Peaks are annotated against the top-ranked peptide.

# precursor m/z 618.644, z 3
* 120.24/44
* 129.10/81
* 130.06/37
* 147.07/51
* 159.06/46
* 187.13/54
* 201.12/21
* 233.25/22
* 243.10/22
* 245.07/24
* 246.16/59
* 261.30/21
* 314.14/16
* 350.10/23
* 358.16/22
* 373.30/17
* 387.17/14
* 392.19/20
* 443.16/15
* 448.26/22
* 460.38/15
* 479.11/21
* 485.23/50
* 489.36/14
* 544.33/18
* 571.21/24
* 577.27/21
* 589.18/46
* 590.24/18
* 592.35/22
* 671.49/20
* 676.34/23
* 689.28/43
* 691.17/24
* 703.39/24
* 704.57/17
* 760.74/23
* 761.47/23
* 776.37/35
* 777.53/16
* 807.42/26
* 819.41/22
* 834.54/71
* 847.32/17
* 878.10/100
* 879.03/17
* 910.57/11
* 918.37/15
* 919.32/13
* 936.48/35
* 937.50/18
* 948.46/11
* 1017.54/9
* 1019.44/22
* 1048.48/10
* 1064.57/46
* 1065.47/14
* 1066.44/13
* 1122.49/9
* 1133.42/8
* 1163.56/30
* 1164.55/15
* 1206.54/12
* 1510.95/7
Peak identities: 147.07 = y1 +K, 246.16 = y2 +V, 448.26 = y4 +SD, 577.27 = y5 +E, 676.34 = y6 +V, 807.42 = y7 +M, 936.48 = y8 +E, 1064.57 = y9 +K, 1163.56 = y10 +V, 703.39 = y12²⁺ +EL, 760.74 = y13²⁺ +D, 834.54 = y14²⁺ +F, 878.10 = y15²⁺ +S, 187.13 = b2 +VS, 691.17 = b6, 129.10 = y1-H2O, 159.06 = a2, 918.37 = y8-H2O or b8, 120.24 = immonium F, 937.50 = y8 13C, 1065.47 = y9 13C, 1164.55 = y10 13C
Peptide call: VSFDELVKEMVESDVK
Probability correct: 0.99
Monoisotopic mass: 1852.9128 Da
Explained intensity: 50%
Bonds covered: 13 of 15
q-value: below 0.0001
Precursor neutral mass: 1852.910 Da
Residues the ladder does not order: E5-L6, S13-D14

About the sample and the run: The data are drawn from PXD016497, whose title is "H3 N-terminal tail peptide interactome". The sample derives from Xenopus laevis. Sample conditions: material: egg extract; extract: biotinylated H3.3 N-terminal tail peptide pull-down, streptavidin beads. The digesting enzyme was trypsin. Instrument: Orbitrap Fusion (fragmentation by HCD). Fragment m/z values are accurate only to about 0.5.